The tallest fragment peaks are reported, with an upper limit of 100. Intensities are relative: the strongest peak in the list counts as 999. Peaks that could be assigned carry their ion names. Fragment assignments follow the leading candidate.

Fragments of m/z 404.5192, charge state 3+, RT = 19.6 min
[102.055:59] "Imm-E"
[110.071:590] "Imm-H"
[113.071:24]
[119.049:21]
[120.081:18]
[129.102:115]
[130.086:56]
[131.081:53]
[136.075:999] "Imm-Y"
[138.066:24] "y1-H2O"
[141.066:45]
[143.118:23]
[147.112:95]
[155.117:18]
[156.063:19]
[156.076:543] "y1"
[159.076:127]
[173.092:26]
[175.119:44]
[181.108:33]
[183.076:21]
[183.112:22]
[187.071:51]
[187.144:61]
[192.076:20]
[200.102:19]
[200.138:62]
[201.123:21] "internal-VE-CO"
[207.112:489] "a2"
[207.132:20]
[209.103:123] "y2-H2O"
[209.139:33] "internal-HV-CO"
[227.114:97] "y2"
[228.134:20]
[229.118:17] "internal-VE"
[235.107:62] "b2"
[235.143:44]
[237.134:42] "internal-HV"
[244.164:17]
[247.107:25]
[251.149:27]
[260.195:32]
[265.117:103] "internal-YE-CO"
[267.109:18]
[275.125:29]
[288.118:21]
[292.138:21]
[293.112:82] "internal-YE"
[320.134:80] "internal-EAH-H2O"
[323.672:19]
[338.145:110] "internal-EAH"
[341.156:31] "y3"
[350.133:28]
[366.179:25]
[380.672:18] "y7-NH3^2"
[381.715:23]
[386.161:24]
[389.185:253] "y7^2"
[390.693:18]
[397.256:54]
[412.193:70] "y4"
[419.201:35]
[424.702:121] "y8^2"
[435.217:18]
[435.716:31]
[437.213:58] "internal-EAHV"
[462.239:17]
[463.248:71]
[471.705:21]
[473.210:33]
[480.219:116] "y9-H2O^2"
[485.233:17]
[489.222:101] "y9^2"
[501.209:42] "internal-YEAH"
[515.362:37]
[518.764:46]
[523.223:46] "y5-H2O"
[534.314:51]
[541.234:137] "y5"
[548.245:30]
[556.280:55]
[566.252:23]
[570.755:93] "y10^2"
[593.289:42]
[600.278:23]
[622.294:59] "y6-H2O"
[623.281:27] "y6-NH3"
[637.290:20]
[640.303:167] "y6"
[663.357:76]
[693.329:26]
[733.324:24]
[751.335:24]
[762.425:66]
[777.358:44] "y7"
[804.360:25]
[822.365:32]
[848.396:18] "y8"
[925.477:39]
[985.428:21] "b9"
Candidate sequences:
  AYEAHVEANAH - 0.99
Elemental formula: C52H74N16O18 | Calculated monoisotopic mass: 1210.5367 Da | Precursor mass error: -0.8 ppm | Matched intensity: 68% | Protein match: Glycine cleavage system H protein (AXG93_1356s1060, A0A176WRY6) | Location: 155-165 | Species: Marchantia polymorpha | Neutral mass: 1210.536 Da
Another precursor seems to contribute: TGEYVEHHLK, charge 3, m/z 404.87; its peaks: y1 147.112, b2 159.076, y2 260.195, b3 288.118, y3 397.256, y4 534.314, y5 663.357, y6 762.425

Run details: Species: Marchantia polymorpha. Sample conditions: run type: fraction series; material: thallus with rhizoids; pooled conditions: Tak-1, Tak-2, Mpfer-1, Mpmri-1; extract: strong cation exchange fractionation; fraction: SCX fraction 8. The proteins were cleaved with trypsin. MS instrument: Q Exactive Plus | fragmentation: HCD.